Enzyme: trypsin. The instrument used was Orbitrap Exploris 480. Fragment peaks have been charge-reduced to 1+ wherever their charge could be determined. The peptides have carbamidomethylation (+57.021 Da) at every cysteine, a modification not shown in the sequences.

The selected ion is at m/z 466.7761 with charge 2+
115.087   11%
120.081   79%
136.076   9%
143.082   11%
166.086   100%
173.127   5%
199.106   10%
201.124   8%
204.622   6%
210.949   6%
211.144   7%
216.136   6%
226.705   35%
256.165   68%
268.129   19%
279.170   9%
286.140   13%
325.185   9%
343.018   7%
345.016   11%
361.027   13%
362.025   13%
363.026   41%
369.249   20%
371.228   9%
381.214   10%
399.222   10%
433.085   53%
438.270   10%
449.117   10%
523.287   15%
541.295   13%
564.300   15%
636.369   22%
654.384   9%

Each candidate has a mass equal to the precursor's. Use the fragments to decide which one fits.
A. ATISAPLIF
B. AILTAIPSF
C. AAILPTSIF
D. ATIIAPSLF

Candidate C, AAILPTSIF.

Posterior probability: 0.99
Interpreted peaks:
m/z 115.087: a2
m/z 120.081: imm(F)
m/z 143.082: b2
m/z 166.086: y1
m/z 173.127: int. SI-CO
m/z 199.106: int. PT
m/z 201.124: int. SI
m/z 211.144: int. LP
m/z 256.165: b3
m/z 268.129: int. PTS-H2O
m/z 279.170: y2
m/z 286.140: int. PTS
m/z 369.249: b4
m/z 399.222: int. LPTS
m/z 564.300: y5
m/z 636.369: b7-H2O
m/z 654.384: b7